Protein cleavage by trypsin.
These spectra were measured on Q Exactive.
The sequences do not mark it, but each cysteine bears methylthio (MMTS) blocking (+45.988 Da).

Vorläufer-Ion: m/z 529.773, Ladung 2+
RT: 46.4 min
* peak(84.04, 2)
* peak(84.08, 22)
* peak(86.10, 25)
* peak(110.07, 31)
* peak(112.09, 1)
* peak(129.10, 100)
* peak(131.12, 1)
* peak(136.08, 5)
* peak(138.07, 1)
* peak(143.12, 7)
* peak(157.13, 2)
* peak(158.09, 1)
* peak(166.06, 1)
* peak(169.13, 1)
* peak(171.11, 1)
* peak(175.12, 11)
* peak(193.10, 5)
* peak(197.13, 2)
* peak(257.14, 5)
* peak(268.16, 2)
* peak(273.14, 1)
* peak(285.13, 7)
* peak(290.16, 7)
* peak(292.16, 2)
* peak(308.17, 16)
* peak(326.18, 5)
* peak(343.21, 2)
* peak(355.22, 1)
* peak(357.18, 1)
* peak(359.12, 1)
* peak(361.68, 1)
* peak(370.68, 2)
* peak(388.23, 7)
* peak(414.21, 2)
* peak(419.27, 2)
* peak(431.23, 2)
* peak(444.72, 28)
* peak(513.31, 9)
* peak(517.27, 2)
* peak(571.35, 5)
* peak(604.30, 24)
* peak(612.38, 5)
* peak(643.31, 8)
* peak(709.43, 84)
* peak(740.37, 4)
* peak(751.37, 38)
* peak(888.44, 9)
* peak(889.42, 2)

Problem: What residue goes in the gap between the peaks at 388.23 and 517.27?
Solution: That is a gap of 129.04, so it matches glutamate (E) (residue mass 129.04).

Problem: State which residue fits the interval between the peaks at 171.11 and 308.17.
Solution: Delta = 137.06; match: histidine (H) (residue mass 137.06).

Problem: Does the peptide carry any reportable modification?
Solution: No.

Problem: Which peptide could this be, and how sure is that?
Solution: {"AVHFSEGGVR": "high"}

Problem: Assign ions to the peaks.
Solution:
84.04,immonium E-H2O
110.07,immonium H
112.09,immonium R-NH3
143.12,a2
158.09,y1-NH3
171.11,b2
175.12,y1
290.16,b3-H2O
308.17,b3
388.23,y4
444.72,y8++
517.27,y5
604.30,y6
751.37,y7
888.44,y8